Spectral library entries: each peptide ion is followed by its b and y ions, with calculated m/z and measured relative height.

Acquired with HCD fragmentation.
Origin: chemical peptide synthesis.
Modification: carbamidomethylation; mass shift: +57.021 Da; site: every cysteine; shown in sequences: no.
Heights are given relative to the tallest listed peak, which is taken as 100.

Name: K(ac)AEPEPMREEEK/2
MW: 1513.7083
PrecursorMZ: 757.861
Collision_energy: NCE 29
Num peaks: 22
147.113 9 y1+
242.150 42 b2+
276.155 9 y2+
371.193 55 b3+
405.198 2 y3+
459.721 4 y7++
572.769 24 y9++
597.288 3 b5+
620.287 2 b10++
637.290 12 y10++
672.809 2 y11++
684.809 3 b11++
690.342 1 y5+
918.435 29 y7+
981.482 2 b8+
1047.478 3 y8+
1110.525 6 b9+
1144.530 100 y9+
1239.567 13 b10+
1273.573 19 y10+
1344.610 9 y11+
1368.610 9 b11+

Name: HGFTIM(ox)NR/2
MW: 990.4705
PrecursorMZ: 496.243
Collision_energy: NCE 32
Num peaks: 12
175.119 11 y1+
195.088 100 b2+
289.162 5 y2+
342.156 21 b3+
436.197 6 y3+
443.204 6 b4+
549.281 8 y4+
556.288 6 b5+
650.329 24 y5+
703.323 3 b6+
797.397 35 y6+
854.419 84 y7+

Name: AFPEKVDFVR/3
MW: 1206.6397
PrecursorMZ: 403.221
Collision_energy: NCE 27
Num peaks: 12
175.119 6 y1+
219.113 13 b2+
274.187 2 y2+
382.227 12 y6++
421.256 14 y3+
446.748 7 y7++
495.274 100 y8++
536.283 16 y4+
568.809 2 y9++
635.351 24 y5+
763.446 29 y6+
892.489 13 y7+

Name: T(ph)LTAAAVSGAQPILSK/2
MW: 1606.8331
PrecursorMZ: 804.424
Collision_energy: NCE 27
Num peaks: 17
147.113 13 y1+
234.145 21 y2+
295.105 8 b2+
347.229 14 y3+
396.153 11 b3+
467.190 6 b4+
538.227 7 b5+
557.366 45 y5+
609.264 3 b6+
685.424 8 y6+
756.461 10 y7+
813.483 46 y8+
900.515 100 y9+
999.583 54 y10+
1070.620 67 y11+
1141.658 38 y12+
1212.695 26 y13+

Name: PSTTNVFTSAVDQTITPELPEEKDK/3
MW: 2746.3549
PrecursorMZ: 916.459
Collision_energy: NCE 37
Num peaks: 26
147.113 5 y1+
185.092 11 b2+
262.140 9 y2+
286.140 8 b3+
387.187 6 b4+
390.235 13 y3+
501.230 16 b5+
519.277 18 y4+
542.780 6 y9++
593.304 3 y10++
600.299 39 b6+
648.320 6 y5+
745.373 100 y6+
747.367 13 b7+
848.415 4 b8+
858.457 26 y7+
935.447 4 b9+
987.499 8 y8+
1006.484 6 b10+
1084.552 48 y9+
1105.552 4 b11+
1185.600 20 y10+
1220.579 4 b12+
1298.684 6 y11+
1399.731 4 y12+
1642.817 1 y14+

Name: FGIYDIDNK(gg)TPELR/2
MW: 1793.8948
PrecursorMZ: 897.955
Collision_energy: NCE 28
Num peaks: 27
175.119 12 y1+
205.097 10 b2+
288.203 19 y2+
318.181 33 b3+
417.246 3 y3+
481.245 4 b4+
514.298 100 y4+
543.781 3 y8++
596.271 30 b5+
600.323 6 y9++
615.346 49 y5+
657.836 7 y10++
709.356 7 b6+
739.368 40 y11++
795.910 10 y12++
824.383 13 b7+
857.484 21 y6+
938.425 3 b8+
971.527 40 y7+
1086.554 88 y8+
1180.563 11 b9+
1199.638 39 y9+
1281.611 18 b10+
1314.665 56 y10+
1477.728 27 y11+
1507.706 3 b12+
1620.790 2 b13+

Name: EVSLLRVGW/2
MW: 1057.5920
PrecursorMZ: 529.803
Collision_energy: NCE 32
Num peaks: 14
205.097 13 y1+
229.118 9 b2+
262.119 12 y2+
316.150 3 b3+
361.187 2 y3+
372.232 2 y6++
517.288 28 y4+
630.372 63 y5+
698.420 3 b6+
743.456 19 y6+
797.488 2 b7+
830.488 100 y7+
854.509 5 b8+
929.557 2 y8+

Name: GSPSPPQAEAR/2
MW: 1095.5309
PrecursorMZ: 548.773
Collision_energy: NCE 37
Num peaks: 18
145.061 2 b2+
175.119 3 y1+
242.114 2 b3+
246.156 12 y2+
329.146 2 b4+
336.177 31 y6++
375.199 1 y3+
384.704 100 y7++
426.198 2 b5+
428.220 2 y8++
446.236 6 y4+
476.746 1 y9++
523.251 4 b6+
574.294 7 y5+
671.347 42 y6+
768.400 51 y7+
855.432 16 y8+
952.485 6 y9+

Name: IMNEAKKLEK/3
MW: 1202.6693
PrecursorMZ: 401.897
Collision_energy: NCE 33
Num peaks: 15
147.113 100 y1+
245.132 8 b2+
276.155 35 y2+
323.218 3 y5++
358.737 9 y6++
389.239 51 y3+
423.258 10 y7++
480.280 75 y8++
517.334 68 y4+
545.800 84 y9++
645.429 33 y5+
716.466 87 y6+
815.444 15 b7+
845.509 46 y7+
959.552 38 y8+

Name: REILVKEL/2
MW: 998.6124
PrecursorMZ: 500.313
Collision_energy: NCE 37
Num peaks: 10
132.102 17 y1+
261.145 2 y2+
286.151 8 b2+
389.239 9 y3+
399.235 20 b3+
434.766 44 b7++
512.319 87 b4+
611.388 100 b5+
739.482 47 b6+
868.525 3 b7+

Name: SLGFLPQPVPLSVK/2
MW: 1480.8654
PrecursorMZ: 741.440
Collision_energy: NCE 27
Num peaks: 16
147.113 1 y1+
201.123 7 b2+
258.145 10 b3+
333.213 2 y3+
405.213 25 b4+
482.795 28 y9++
518.297 18 b5+
539.337 9 y10++
543.350 19 y5+
739.471 23 y7+
743.409 2 b7+
867.530 1 y8+
939.530 2 b9+
964.583 100 y9+
1077.667 10 y10+
1281.757 3 y12+

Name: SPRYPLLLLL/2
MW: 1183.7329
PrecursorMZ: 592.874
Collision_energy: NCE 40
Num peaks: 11
132.102 5 y1+
245.186 19 y2+
301.158 8 b5++
341.193 7 b3+
357.700 4 b6++
414.242 4 b7++
504.257 11 b4+
714.393 47 b6+
827.477 100 b7+
940.561 56 b8+
1053.646 2 b9+